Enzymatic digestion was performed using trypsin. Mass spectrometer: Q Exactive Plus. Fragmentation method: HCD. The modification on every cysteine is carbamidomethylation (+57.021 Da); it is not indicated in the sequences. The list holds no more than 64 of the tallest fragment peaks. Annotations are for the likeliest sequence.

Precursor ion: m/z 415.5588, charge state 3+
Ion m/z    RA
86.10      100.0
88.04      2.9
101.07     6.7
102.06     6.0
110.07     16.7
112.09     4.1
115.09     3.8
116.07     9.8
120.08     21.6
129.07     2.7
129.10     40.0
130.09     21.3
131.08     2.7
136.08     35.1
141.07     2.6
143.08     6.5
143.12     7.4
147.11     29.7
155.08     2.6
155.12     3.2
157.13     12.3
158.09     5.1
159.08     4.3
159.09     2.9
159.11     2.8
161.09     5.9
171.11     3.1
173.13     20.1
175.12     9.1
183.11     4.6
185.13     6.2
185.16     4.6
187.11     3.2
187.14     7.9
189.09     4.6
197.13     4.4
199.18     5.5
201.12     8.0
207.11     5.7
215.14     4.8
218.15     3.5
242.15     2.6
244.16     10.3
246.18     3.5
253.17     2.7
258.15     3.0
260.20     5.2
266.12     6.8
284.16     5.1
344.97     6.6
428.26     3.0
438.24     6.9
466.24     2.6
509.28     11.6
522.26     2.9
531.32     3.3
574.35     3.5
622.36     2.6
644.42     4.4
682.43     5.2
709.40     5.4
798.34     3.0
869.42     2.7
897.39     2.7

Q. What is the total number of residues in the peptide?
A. Residue count: 12.

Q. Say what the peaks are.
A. {"Imm-L/I": 86.10, "internal AG-CO": 101.07, "Imm-H": 110.07, "internal AG": 129.07, "y1-H2O+": 129.10, "y1-NH3+": 130.09, "Imm-Y": 136.08, "y1+": 147.11, "internal LA-CO": 157.13, "a2+": 161.09, "internal SI-CO": 173.13, "internal SI-H2O": 183.11, "internal LA": 185.13, "internal TL-CO": 187.14, "b2+": 189.09, "internal TL-H2O": 197.13, "internal SI": 201.12, "internal TL": 215.14, "internal IAG": 242.15, "y2+": 244.16, "internal AGH": 266.12, "b3-H2O+": 284.16, "y4+": 438.24, "y5+": 509.28, "y6+": 622.36, "y7+": 709.40}

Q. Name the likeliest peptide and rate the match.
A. STLAYSIAGHPK
Confidence: 95%
Alternatives: none close

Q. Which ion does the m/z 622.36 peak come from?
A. You are looking at y6+ at m/z 622.36, which corresponds to the last 6 residues (IAGHPK), charge 1+.